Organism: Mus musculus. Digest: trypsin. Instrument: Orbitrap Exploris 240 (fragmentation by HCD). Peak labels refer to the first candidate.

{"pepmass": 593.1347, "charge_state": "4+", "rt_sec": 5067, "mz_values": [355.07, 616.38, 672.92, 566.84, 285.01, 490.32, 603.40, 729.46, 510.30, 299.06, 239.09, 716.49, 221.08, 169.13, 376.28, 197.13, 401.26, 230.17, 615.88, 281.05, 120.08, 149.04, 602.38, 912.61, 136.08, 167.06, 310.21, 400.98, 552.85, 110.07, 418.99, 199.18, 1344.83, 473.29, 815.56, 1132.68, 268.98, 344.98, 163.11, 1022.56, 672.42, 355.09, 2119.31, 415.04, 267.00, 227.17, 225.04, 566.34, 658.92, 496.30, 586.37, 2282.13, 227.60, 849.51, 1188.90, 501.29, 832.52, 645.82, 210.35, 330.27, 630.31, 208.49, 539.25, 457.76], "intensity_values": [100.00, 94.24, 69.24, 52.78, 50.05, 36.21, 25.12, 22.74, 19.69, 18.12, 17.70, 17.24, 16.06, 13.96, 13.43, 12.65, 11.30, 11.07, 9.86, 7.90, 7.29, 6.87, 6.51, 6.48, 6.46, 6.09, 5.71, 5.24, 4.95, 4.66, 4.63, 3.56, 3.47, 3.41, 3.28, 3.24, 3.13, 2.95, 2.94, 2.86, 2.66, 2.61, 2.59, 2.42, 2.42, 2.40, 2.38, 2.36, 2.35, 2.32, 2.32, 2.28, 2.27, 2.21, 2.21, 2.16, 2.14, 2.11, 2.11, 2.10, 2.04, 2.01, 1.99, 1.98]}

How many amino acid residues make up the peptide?
Residues: 15.

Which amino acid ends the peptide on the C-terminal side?
K = lysine.

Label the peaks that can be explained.
y1 = 376.28 | y2 = 490.32 | y3 = 603.40 | y4 = 716.49 | y5 = 815.56 | y6 = 912.61 | b3(2+) = 401.26 | b5(2+) = 510.30 | b6 = 1132.68 | b6(2+) = 566.84 | b7(2+) = 616.38 | b8 = 1344.83 | b8(2+) = 672.92 | b9(2+) = 729.46 | y2-17 = 473.29 | y3-17 = 586.37 | internal-PV-28 = 169.13 | internal-PV = 197.13 | internal-LL-28 = 199.18 | internal-LL = 227.17 | internal-LPV = 310.21 | cleaved tag = 230.17

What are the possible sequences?
(tmt)-VK(tmt)DSMLVLLPVLLNK(tmt) (confidence 0.99)

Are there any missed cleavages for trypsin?
The enzyme failed to cut after K2, giving a count of 1.

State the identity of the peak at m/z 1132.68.
The peak at m/z 1132.68 comes from b6, that is, the first 6 residues (VKDSML), charge 1+.

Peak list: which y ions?
y1, y2, y3, y4, y5 and y6.